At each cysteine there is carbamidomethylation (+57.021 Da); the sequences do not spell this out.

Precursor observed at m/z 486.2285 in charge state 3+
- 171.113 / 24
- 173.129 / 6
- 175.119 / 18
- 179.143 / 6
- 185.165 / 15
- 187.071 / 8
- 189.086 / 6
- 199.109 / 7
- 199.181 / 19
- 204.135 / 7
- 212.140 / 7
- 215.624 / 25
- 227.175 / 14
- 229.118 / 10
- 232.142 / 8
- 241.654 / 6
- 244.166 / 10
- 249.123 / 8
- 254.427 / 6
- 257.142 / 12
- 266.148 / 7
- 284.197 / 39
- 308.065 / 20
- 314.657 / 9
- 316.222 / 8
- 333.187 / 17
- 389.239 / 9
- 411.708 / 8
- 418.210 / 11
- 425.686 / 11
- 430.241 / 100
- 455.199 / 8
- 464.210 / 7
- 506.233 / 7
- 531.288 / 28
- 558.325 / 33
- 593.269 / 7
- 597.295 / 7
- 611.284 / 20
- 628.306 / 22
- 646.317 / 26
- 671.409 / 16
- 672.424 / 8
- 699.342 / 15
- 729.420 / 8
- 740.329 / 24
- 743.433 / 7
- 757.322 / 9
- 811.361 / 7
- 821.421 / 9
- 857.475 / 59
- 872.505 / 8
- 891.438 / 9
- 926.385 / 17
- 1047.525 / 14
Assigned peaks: 175.119 y1 +R, 232.142 y2 +G, 333.187 y3 +T, 430.241 y4 +P, 215.624 y4²⁺, 531.288 y5 +T, 266.148 y5²⁺, 646.317 y6 +D, 464.210 b4, 611.284 b5 +F, 740.329 b6 +E, 811.361 b7 +A, 926.385 b8 +D, 257.142 y5-H2O²⁺, 628.306 y6-H2O, 314.657 y6-H2O²⁺, 699.342 y7-H2O, 593.269 b5-H2O, 171.113 int(TP-CO), 187.071 int(AD), 199.109 int(TP)
Ranked matches: {"KYGDFEADTPTGR": "99%"}
PTMs: none
Precursor mass error: +0.4 ppm
Matched intensity: 49%
Backbone bonds with an ion: 9 of 12
Protein: Transketolase (tkt, O67642)

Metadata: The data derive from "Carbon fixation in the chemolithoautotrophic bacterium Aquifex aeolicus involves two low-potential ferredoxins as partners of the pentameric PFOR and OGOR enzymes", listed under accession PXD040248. In terms of species, the sample is from Aquifex aeolicus. Sample conditions: strain: VF5; material: cells; medium: SME mineral medium with H2/CO2 and thiosulfate; time: late exponential phase; extract: soluble fraction. Proteins were digested with trypsin. Instrument: Q Exactive, HCD.